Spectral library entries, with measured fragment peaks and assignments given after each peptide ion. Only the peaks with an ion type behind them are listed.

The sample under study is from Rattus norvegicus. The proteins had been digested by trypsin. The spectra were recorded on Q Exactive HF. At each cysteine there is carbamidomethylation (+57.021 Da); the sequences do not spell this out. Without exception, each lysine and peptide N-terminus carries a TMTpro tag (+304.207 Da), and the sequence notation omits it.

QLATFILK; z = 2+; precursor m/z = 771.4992
[120.081,12%] [F immonium]
[305.214,13%] [tag ion]
[405.278,7%] [a1]
[433.273,33%] [b1]
[451.320,35%] [y1]
[518.362,5%] [a2]
[546.359,22%] [b2]
[564.404,24%] [y2]
[617.394,23%] [b3]
[677.488,14%] [y3]
[700.432,5%] [b4-H2O]
[718.442,21%] [b4]
[824.557,13%] [y4]
[837.515,9%] [a5]
[847.499,11%] [b5-H2O]
[865.510,29%] [b5]
[925.604,16%] [y5]
[950.599,5%] [a6]
[978.594,30%] [b6]
[996.642,13%] [y6]
[1091.678,16%] [b7]
[1109.726,11%] [y7]
[1541.991,100%] [p]
Est. probability: 99%

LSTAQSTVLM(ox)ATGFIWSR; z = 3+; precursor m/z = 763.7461
[120.081,14%] [F immonium]
[175.119,12%] [y1]
[200.103,9%] [int(AQ)]
[261.126,8%] [int(LM(ox))]
[262.151,12%] [y2]
[418.298,16%] [b1]
[448.230,19%] [y3]
[505.330,12%] [b2]
[561.314,13%] [y4]
[588.367,23%] [b3-H2O]
[606.378,47%] [b3]
[649.420,20%] [a4]
[659.404,40%] [b4-H2O]
[677.415,100%] [b4]
[708.381,12%] [y5]
[765.404,53%] [y6]
[805.473,60%] [b5]
[866.451,60%] [y7]
[874.495,39%] [b6-H2O]
[892.506,21%] [b6]
[937.488,76%] [y8]
[975.543,65%] [b7-H2O]
[993.562,18%] [b7]
[1020.526,65%] [y9-CH4SO]
[1074.611,41%] [b8-H2O]
[1084.524,27%] [y9]
[1092.623,19%] [b8]
[1133.610,79%] [y10-CH4SO]
[1197.608,27%] [y10]
[1205.707,11%] [b9]
[1232.679,17%] [y11-CH4SO]
Est. probability: 99%

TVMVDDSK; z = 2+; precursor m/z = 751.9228
[305.214,15%] [tag ion]
[406.262,19%] [b1]
[451.320,25%] [y1]
[505.330,14%] [b2]
[538.352,24%] [y2]
[636.371,21%] [b3]
[653.379,17%] [y3]
[735.439,13%] [b4]
[768.405,16%] [y4]
[850.466,18%] [b5]
[867.474,12%] [y5]
[965.493,22%] [b6]
[998.515,14%] [y6]
[1097.584,9%] [y7]
[1502.836,100%] [p]
Est. probability: 99%

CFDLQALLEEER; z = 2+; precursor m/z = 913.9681
[120.081,9%] [F immonium]
[175.119,13%] [y1]
[304.162,9%] [y2]
[305.214,9%] [tag ion]
[433.204,6%] [y3]
[465.245,7%] [b1]
[727.341,16%] [b3]
[840.424,9%] [b4]
[859.452,5%] [y7]
[968.484,8%] [b5]
[1039.520,15%] [b6]
[1100.595,35%] [y9]
[1152.604,7%] [b7]
[1215.622,5%] [y10]
[1362.692,8%] [y11]
[1826.925,100%] [p]
Est. probability: 99%